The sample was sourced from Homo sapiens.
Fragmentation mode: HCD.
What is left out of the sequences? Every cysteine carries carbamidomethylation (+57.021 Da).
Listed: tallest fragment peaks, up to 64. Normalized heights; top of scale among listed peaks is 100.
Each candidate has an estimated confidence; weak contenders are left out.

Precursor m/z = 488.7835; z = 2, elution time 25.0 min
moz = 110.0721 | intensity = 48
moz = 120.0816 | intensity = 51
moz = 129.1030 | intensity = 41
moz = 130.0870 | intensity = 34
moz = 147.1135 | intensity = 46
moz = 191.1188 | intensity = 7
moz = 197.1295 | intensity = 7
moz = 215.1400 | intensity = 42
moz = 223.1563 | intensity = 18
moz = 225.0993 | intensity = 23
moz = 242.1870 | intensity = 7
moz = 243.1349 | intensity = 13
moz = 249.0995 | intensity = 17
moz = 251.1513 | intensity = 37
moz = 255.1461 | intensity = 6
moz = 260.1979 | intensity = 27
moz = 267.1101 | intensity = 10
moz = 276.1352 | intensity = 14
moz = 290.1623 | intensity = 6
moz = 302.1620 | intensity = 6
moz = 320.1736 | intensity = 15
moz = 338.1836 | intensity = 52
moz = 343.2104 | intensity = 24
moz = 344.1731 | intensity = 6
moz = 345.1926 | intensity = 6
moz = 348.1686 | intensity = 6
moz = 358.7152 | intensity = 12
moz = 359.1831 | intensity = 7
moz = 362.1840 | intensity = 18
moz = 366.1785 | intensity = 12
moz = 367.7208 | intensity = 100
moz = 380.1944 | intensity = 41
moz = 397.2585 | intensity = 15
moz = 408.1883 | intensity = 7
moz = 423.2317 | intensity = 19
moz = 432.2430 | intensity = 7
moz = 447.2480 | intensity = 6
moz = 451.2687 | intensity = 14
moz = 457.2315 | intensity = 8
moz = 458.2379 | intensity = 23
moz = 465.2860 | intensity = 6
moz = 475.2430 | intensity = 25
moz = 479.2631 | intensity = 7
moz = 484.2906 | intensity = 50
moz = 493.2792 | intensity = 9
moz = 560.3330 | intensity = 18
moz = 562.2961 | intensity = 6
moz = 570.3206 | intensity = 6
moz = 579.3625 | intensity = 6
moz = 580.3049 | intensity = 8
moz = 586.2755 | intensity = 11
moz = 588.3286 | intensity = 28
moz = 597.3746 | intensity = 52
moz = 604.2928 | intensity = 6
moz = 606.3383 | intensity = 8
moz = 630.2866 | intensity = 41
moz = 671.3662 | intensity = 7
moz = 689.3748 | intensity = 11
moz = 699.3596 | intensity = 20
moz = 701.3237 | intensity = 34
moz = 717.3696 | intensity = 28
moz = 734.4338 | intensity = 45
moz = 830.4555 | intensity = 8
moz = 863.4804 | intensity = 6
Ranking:
#1 LEHLSHIK: very strong, 99%
Modifications: none
Formula: C44H73N13O12
Monoisotopic mass: 975.5502 Da
Intensity explained: 70%
Cleavages seen: 7 of 7
From protein: THO complex subunit 7 (THOC7, Q6I9Y2)
Position in protein: 146-153
Organism: Homo sapiens
Precursor neutral mass: 975.552 Da
Fragment annotation: immonium H (110.0721), y1-H2O (129.1030), y1-NH3 (130.0870), y1 (147.1135), a2 (215.1400), internal HL-CO (223.1563), internal SH (225.0993), y2-H2O (242.1870), b2 (243.1349), internal EH-H2O (249.0995), internal HL (251.1513), y2 (260.1979), internal EH (267.1101), internal HLS-H2O (320.1736), internal HLS (338.1836), y6-H2O(2+) (358.7152), b3-H2O (362.1840), y6(2+) (367.7208), b3 (380.1944), y3 (397.2585), y7(2+) (432.2430), internal LSHI (451.2687), a4 (465.2860), internal HLSH (475.2430), y4 (484.2906), b4 (493.2792), b5-H2O (562.2961), y5-H2O (579.3625), y5 (597.3746), a6 (689.3748), b6-H2O (699.3596), b6 (717.3696), y6 (734.4338), b7 (830.4555), y7 (863.4804)